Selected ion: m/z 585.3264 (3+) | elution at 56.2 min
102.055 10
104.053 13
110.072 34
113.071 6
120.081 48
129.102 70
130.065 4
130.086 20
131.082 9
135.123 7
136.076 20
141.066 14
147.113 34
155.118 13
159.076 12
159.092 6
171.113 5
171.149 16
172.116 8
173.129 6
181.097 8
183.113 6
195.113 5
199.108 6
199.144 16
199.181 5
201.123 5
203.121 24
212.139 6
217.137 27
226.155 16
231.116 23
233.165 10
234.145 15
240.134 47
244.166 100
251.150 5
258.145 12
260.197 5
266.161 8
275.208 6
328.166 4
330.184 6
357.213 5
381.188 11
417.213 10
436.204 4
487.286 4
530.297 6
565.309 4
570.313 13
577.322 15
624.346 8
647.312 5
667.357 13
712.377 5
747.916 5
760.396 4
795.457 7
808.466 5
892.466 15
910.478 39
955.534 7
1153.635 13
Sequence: GTVVMIPTFALHKDPK [0.99]
Mods: none; Calculated monoisotopic mass: 1752.9597 Da; Precursor error: -1.3 ppm; Explained intensity: 72%; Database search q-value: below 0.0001; Source protein: Cytochrome P450 3A13 (Cyp3a13, Q64464); Measured neutral mass: 1752.957 Da; Residues the ladder does not order: G1-T2, M5-I6, P7-T8, A10-L11, K13-D14
Fragment ions: 147.113 = y1, 244.166 = y2, 487.286 = y4, 624.346 = y5, 808.466 = y7, 955.534 = y8, 1153.635 = y10, 577.322 = y10^2, 159.076 = b2, 258.145 = b3, 357.213 = b4, 129.102 = y1-H2O, 130.086 = y1-NH3, 226.155 = y2-H2O, 141.066 = b2-H2O, 240.134 = b3-H2O, 131.082 = a2, 171.113 = int PT-CO, 171.149 = int VV-CO, 173.129 = int TV-CO, 181.097 = int PT-H2O, 183.113 = int TV-H2O, 199.108 = int PT, 199.144 = int VV, 201.123 = int TV, 203.121 = int VM-CO, 231.116 = int VM, 251.150 = int LH, 266.161 = int HK, 330.184 = int VVM, 381.188 = int HKD, 417.213 = int PTFA, 530.297 = int PTFAL, 667.357 = int PTFALH, 104.053 = Imm-M, 110.072 = Imm-H, 120.081 = Imm-F

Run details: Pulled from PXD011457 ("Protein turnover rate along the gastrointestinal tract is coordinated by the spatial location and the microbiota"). Species of origin: Mus musculus. Sample conditions: fraction: SAX fraction pH 3. enzyme=trypsin. Fragmentation by HCD.